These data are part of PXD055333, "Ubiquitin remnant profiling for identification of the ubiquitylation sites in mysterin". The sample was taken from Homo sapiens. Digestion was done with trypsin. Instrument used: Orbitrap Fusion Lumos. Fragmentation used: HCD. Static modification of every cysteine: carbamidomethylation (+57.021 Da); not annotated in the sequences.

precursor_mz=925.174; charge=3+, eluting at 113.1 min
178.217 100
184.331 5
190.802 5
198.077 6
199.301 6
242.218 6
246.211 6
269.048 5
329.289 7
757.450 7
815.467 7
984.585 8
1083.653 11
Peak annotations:
* 757.450 = y7
* 984.585 = y9 +NL
* 1083.653 = y10 +V
Matches:
* AFSTPK[GG]GQTLPLGFMVNLLALDGLR, probability 60%
Neutral mass: 2772.500 Da